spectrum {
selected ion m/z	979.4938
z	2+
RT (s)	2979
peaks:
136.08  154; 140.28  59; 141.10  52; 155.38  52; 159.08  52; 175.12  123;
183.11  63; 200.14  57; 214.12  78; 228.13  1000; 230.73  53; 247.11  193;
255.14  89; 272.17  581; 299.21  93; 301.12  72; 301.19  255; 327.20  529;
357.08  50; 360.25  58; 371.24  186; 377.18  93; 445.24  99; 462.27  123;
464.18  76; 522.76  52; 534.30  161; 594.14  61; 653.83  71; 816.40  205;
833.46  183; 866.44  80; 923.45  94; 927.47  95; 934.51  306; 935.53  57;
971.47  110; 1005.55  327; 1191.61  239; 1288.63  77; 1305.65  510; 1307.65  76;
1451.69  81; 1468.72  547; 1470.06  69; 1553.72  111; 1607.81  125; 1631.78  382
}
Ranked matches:
1. INVYYNE(+57.02)ATGNKYVPR [0.90]
Monoisotopic mass: 1956.9694 Da
Intensity explained: 75%
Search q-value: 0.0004
Protein match: Tubulin beta-2B chain (Tubb2b, Q9CWF2)
Residues whose order the peaks leave open: I1-N2, G10-K12
Labelled peaks: 136.08 imm. Y, 159.08 internal TG, 175.12 y1, 200.14 a2, 214.12 internal NV, 228.13 b2, 255.14 y2-17, 272.17 y2, 299.21 a3, 301.12 internal NE(+57.02), 327.20 b3, 371.24 y3, 377.18 internal NVY, 464.18 internal YNE(+57.02), 534.30 y4, 816.40 y13(2+), 833.46 y7, 934.51 y8, 1005.55 y9, 1191.61 y10, 1288.63 y11-17, 1305.65 y11, 1451.69 y12-17, 1468.72 y12, 1631.78 y13

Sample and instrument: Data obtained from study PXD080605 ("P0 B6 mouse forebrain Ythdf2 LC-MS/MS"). The sample is from Mus musculus. Experimental condition: strain: C57BL/6; material: forebrain; time: postnatal day 0; genotype: wild type; treatment: Ythdf2 antibody pull-down; extract: co-immunoprecipitation, in-gel digest. The peptides come from proteins digested with trypsin. Spectra from Q Exactive Plus, fragmentation method HCD.